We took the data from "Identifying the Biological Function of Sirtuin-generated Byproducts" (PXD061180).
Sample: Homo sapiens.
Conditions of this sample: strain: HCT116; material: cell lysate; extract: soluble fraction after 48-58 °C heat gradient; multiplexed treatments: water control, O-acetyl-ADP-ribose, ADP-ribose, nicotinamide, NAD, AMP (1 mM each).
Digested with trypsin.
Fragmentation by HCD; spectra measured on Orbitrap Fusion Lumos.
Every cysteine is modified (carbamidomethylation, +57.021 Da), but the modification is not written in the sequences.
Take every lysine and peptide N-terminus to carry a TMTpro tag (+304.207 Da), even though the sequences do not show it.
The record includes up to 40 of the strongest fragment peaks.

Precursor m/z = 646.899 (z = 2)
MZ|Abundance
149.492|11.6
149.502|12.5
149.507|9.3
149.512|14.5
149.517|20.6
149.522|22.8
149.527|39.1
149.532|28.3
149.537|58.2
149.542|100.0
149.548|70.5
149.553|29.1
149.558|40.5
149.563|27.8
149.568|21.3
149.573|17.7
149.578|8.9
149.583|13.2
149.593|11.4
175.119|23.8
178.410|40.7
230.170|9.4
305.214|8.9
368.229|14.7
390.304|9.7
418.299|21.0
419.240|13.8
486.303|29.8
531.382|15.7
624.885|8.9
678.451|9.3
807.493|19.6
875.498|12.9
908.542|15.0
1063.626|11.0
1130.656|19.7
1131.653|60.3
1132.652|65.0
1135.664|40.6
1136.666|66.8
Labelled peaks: 175.119 (y1) | 486.303 (y4) | 875.498 (y7) | 418.299 (b1) | 531.382 (b2) | 678.451 (b3) | 807.493 (b4) | 908.542 (b5) | 368.229 (y3-NH3) | 390.304 (a1) | 305.214 (whole tag)
Likeliest peptide: IIFETPLR (99%)
Formula: C55[13C]7H102N12[15N]2O15; Calculated monoisotopic mass: 1291.7825 Da; Organism: Homo sapiens; Termini: one end was not made by the enzyme